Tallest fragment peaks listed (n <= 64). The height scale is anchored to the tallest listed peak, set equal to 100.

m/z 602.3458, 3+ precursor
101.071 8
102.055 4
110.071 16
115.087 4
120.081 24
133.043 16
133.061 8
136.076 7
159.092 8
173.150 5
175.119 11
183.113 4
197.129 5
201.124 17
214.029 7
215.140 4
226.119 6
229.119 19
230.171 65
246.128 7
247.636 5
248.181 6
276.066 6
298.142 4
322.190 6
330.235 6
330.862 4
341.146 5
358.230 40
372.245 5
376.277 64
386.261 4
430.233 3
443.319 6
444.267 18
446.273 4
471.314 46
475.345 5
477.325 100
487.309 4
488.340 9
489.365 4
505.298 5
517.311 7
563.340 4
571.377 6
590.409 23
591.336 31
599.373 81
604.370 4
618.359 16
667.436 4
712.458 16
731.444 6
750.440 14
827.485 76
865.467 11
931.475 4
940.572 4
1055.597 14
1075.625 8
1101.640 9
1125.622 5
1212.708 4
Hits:
- [TMT6plex]-QLQIDIDC[Carbamidomethyl]LTK[TMT6plex] [almost certain, 99%]
Modifications: a TMT 6/10/11-plex tag on the N-terminus, carbamidomethylation on C8 and a TMT 6/10/11-plex tag on K11
Elemental formula: C73[13C]8H139N17[15N]2O24S
Theoretical neutral mass: 1804.0170 Da
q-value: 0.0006
Protein match: TGF-beta-activated kinase 1 and MAP3K7-binding protein 2 (TAB2, Q9NYJ8)
Protein positions: 601-611
Organism: Homo sapiens
Peak labels: imm. Q = 101.071, imm. C(cam) = 133.043, internal-LT-H2O = 197.129, internal-ID-CO = 201.124, internal-LT = 215.140, internal-ID = 229.119, whole tag = 230.171, internal-DC[Carbamidomethyl] = 276.066, a1 = 330.235, b1 = 358.230, y1 = 376.277, a2 = 443.319, b2 = 471.314, y2 = 477.325, a3 = 571.377, y3 = 590.409, b3 = 599.373, b4 = 712.458, y4 = 750.440, b5 = 827.485, y5 = 865.467, b6 = 940.572, b7 = 1055.597

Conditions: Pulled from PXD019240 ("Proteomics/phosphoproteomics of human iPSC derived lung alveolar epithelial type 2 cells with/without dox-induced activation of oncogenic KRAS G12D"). Taxonomy: Homo sapiens. For digestion, trypsin was used. These spectra were measured on Q Exactive HF-X. These are deconvoluted peaks, so an ion of higher charge, the precursor included, can appear at its 1+ m/z.